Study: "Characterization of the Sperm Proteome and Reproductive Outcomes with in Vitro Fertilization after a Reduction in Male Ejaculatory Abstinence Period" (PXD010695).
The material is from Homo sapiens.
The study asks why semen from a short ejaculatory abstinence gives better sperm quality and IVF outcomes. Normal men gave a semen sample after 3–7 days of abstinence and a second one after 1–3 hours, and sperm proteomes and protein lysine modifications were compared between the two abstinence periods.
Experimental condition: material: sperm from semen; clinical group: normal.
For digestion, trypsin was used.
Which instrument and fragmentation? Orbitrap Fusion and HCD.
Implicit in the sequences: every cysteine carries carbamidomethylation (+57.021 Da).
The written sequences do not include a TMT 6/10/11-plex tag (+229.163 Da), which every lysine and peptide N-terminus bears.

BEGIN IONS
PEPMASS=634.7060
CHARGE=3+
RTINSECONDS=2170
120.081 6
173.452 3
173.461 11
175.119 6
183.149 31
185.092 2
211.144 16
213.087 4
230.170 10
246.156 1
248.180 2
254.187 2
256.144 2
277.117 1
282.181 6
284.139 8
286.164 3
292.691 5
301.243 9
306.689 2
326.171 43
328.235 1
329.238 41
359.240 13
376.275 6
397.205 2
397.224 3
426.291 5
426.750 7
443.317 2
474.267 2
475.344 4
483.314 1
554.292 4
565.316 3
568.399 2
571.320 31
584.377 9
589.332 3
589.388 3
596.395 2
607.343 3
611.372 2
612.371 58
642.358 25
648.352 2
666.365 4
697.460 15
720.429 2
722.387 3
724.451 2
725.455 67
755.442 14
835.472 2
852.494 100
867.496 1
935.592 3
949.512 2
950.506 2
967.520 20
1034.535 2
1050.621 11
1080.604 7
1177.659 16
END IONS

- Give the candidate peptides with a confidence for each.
  1. VPWIPLDPLAPDLAR (confidence 99%)

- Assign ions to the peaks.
  175.119 y1, 183.149 internal IP-CO, 185.092 internal DP-CO, 211.144 internal IP, 213.087 internal DP, 230.170 whole tag, 246.156 y2, 256.144 internal PW-CO, 282.181 internal PLA, 284.139 internal PW, 286.164 y5²⁺, 301.243 a1, 326.171 internal PLD, 329.238 b1, 359.240 y3, 397.224 internal PWI, 426.291 b2, 426.750 y8²⁺, 474.267 y4, 554.292 y5-NH3, 571.320 y5, 584.377 a3, 589.332 y11²⁺, 607.343 internal PLDPLA, 612.371 b3, 642.358 y6, 697.460 a4, 722.387 internal PWIPLD, 725.455 b4, 755.442 y7, 835.472 y8-NH3, 852.494 y8, 935.592 b6, 949.512 y9-H2O, 967.520 y9, 1050.621 b7, 1080.604 y10, 1177.659 y11

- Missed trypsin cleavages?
  No site was missed.